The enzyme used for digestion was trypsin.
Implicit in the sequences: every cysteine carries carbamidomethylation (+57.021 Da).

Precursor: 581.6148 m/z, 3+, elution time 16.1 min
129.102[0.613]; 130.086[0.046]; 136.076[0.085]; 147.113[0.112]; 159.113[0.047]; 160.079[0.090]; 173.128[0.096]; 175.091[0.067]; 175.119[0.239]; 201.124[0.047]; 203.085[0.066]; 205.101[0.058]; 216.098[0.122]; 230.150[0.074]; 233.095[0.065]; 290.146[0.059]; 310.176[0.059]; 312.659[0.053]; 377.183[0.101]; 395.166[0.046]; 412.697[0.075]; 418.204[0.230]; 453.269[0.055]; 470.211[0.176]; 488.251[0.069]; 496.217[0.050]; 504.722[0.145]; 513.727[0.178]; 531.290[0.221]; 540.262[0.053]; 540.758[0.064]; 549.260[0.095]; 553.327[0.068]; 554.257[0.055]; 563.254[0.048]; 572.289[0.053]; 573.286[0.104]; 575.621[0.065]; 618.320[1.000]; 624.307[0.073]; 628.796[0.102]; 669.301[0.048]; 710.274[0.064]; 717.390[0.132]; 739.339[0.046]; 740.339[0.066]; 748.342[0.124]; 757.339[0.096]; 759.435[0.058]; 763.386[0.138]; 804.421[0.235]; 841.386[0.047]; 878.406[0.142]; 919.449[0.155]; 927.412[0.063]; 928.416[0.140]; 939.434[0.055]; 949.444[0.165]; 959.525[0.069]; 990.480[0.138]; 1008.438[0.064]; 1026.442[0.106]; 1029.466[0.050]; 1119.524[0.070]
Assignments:
y1: 175.119
y2: 290.146
y3: 418.204
y4: 531.290
y5: 618.320
y6: 717.390
y7: 804.421
y8: 919.449
y9: 990.480
y10: 1119.524
y11++: 628.796
y13++: 757.339
b2: 230.150
b5: 624.307
b5++: 312.659
b6++: 377.183
b7++: 412.697
b8++: 470.211
b9: 1026.442
b9++: 513.727
b10++: 563.254
y13-H2O++: 748.342
b9-H2O: 1008.438
b9-H2O++: 504.722
b10-H2O++: 554.257
parent-H2O+++: 575.621
internal-SL-CO: 173.128
internal-SL: 201.124
internal-EQH: 395.166
Candidate: TKEQHEADSVSLQDR
Posterior probability: 98%
Molecular formula: C70H115N23O29
Monoisotopic mass: 1741.8231 Da
Mass error: -0.3 ppm